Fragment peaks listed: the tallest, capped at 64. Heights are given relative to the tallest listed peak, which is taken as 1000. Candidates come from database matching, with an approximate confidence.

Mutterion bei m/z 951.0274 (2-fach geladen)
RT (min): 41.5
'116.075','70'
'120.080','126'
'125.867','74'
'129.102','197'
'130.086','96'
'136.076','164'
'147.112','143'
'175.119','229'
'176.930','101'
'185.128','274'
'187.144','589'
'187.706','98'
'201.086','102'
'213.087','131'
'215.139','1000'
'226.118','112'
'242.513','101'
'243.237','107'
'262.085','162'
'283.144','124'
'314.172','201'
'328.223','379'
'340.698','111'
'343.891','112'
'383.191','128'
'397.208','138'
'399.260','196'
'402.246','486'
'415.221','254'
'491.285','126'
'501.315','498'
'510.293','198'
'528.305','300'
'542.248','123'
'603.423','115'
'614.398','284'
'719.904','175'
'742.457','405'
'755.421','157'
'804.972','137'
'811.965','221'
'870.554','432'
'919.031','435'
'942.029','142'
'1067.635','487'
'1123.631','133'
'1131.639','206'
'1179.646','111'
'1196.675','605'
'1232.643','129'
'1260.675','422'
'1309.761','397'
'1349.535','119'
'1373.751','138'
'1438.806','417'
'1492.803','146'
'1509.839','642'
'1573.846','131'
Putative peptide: TLIAEIENM(+15.99)KQIVGGIR [confident, 99%]
Mass error: -2.6 ppm; Share of listed intensity explained: 71%; Bonds covered: 12 of 16; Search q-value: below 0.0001; Species: Prevotella intermedia; Neutral mass: 1900.040 Da; Residues whose order the peaks leave open: T1-L2, N8-M9, G14-I16
Ions assigned: [(175.119, "y1"), (185.128, "int IA"), (187.144, "a2"), (201.086, "int AE"), (215.139, "b2"), (262.085, "int NM(+15.99)"), (314.172, "int IAE"), (328.223, "b3"), (399.260, "b4"), (402.246, "y4"), (501.315, "y5"), (510.293, "b5-H2O"), (528.305, "b5"), (614.398, "y6"), (742.457, "y7"), (870.554, "y8"), (919.031, "prec-CH4SO^2"), (942.029, "prec-H2O^2"), (1067.635, "y10-CH4SO"), (1131.639, "y10"), (1196.675, "y11-CH4SO"), (1260.675, "y11"), (1309.761, "y12-CH4SO"), (1373.751, "y12"), (1438.806, "y13-CH4SO"), (1509.839, "y14-CH4SO"), (1573.846, "y14")]

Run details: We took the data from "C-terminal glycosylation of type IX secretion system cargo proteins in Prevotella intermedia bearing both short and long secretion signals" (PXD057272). The analysed material came from Prevotella intermedia ATCC 25611 = DSM 20706. Sample conditions: strain: ATCC 25611; medium: brain-heart infusion and tryptic soy broth with hemin, vitamin K and cysteine; time: 24 h growth. Protein cleavage by trypsin. Mass spectrometer used: Orbitrap Fusion Lumos.